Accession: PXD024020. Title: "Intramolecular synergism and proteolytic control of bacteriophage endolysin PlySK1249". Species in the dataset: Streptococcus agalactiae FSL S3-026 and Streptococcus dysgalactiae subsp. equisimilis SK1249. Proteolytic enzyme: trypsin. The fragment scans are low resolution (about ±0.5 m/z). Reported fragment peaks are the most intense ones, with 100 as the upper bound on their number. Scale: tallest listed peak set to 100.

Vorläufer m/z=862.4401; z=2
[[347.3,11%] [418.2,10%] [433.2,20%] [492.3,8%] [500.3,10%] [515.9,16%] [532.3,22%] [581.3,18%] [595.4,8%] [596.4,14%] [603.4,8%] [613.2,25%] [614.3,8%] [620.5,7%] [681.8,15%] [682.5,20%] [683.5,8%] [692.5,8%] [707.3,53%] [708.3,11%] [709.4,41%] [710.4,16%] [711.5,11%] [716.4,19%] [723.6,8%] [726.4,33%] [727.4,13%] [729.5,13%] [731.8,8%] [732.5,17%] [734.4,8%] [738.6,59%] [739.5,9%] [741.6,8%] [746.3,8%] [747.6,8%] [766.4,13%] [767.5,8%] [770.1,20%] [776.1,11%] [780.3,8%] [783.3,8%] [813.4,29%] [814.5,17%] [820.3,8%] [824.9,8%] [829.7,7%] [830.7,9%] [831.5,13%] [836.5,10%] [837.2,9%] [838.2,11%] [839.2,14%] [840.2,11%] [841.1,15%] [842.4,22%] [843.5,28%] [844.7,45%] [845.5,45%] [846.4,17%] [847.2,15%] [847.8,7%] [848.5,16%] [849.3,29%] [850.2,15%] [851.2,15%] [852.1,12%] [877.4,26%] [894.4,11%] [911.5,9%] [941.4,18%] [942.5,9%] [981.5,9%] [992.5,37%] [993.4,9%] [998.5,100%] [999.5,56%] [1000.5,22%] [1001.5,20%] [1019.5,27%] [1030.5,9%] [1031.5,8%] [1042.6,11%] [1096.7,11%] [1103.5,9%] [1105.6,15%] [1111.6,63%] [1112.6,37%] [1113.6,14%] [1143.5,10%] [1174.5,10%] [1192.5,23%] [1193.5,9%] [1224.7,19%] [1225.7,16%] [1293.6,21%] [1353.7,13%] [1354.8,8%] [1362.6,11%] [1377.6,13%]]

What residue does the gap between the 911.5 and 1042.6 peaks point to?
The residue mass of methionine (M) is 131.0, which matches the gap of 131.1.

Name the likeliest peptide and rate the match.
NAGQEILGQMTYASLK
Confidence in the match: 99%

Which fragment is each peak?
  998.5 y(9)
  1111.6 y(10)
  999.5 y(9) isotope
  709.4 b(7)-NH3
  1112.6 y(10) isotope
  726.4 b(7)
  813.4 y(7)
  613.2 b(6)
  682.5 y(6)
  770.1 y(14)++
  1224.7 y(11)
  581.3 y(5)
  941.4 y(8)
  814.5 y(7) isotope
  1225.7 y(11) isotope
  710.4 b(7)-NH3 isotope
  596.4 b(6)-NH3
  1353.7 y(12)
  766.4 b(8)-NH3
  1377.6 b(13)
  727.4 b(7) isotope
  1042.6 b(10)
  347.3 y(3)
  1143.5 b(11)
  500.3 b(5)
  418.2 y(4)
  981.5 y(9)-NH3
  942.5 y(8) isotope
  911.5 b(9)
  1354.8 y(12) isotope
  783.3 b(8)
  683.5 y(6) isotope
  767.5 b(8)-NH3 isotope
  595.4 b(6)-H2O
  614.3 b(6) isotope
  741.6 y(13)++

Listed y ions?
y3, y4, y5, y6, y7, y8, y9, y10, y11, y12, y13 and y14.